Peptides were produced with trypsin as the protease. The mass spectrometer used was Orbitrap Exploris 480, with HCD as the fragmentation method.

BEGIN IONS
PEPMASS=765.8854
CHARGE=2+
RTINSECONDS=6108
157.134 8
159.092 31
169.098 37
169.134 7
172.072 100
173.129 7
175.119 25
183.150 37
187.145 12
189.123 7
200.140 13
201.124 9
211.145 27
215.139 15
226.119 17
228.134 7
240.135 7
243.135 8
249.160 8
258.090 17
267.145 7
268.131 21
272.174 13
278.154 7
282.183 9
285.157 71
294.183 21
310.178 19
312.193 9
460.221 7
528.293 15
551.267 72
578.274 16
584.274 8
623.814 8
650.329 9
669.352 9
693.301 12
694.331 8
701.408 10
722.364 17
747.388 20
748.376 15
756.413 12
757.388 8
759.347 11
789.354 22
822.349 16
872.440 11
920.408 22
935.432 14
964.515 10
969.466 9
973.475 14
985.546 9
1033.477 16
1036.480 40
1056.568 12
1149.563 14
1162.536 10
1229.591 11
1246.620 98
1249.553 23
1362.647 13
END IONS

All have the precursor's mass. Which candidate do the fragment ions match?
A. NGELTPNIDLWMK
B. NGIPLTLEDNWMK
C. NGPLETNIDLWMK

Best fit: B
Ion matches (b and y): 2 for A, 11 for B and 3 for C.

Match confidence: confident, 99%
Identified fragments: 159.092 [immonium W] | 172.072 [b2] | 267.145 [b3-H2O] | 268.131 [b3-NH3] | 278.154 [y2] | 285.157 [b3] | 294.183 [internal PLT-H2O] | 312.193 [internal PLT] | 578.274 [y4] | 623.814 [y10^2] | 669.352 [internal PLTLED] | 693.301 [y5] | 822.349 [y6] | 935.432 [y7] | 1036.480 [y8] | 1149.563 [y9] | 1229.591 [y10-NH3] | 1246.620 [y10]